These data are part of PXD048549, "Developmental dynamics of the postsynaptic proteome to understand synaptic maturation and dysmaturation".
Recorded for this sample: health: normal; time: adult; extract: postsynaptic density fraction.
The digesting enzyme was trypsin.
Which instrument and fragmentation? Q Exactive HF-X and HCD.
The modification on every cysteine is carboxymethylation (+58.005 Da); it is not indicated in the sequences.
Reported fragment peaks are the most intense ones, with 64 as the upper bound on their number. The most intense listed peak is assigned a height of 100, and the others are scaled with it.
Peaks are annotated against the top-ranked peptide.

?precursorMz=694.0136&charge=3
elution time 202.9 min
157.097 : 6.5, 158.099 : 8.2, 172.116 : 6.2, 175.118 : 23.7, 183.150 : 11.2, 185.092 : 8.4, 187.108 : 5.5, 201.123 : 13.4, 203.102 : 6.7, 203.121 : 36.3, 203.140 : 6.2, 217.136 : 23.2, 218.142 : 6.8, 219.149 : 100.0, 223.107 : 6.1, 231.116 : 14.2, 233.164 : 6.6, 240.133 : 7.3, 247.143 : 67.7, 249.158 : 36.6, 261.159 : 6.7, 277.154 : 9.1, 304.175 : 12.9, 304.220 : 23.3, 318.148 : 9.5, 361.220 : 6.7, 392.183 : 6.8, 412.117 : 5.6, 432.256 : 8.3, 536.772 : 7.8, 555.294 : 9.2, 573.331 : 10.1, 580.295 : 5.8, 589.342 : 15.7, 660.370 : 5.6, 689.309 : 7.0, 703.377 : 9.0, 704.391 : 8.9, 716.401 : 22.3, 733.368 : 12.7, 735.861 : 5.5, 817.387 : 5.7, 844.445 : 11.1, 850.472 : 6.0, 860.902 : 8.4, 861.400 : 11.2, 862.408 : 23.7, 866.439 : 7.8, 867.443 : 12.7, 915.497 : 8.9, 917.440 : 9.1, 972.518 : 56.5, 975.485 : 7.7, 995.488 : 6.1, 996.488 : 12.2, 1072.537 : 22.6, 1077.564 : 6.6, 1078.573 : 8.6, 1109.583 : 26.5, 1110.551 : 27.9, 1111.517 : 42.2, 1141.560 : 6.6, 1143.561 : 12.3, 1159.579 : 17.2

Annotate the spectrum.
y1 +R	175.118
y3 +SV	361.220
y4 +A	432.256
y8	716.401
y10 +AQ	915.497
y11 +G	972.518
y12 +H	1109.583
y12^2+	555.294
y15^2+ +CSL	735.861
y16^2+ +Y	817.387
y17^2+ +S	860.902
y18^2+ +L	917.440
b2 +VF	247.143
a2	219.149
internal SYC	412.117
y17^2+ isotope	861.400

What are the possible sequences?
VFLSYCSLHGAQGGGLASVR
Confidence: high

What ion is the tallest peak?
The identity of the m/z 219.149 peak is a2: the first 2 residues (VF), charge 1+, minus CO.

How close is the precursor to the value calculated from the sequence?
The m/z calculates to 694.0142, so the error is -0.9 ppm.

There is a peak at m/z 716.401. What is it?
The signal at m/z 716.401 corresponds to y8, namely the last 8 residues (GGGLASVR), charge 1+.

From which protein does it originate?
DmX-like protein 2 (Dmxl2, Q8BPN8, Mus musculus), residues 2152 to 2171 (not unique: other genes encoding it, 1).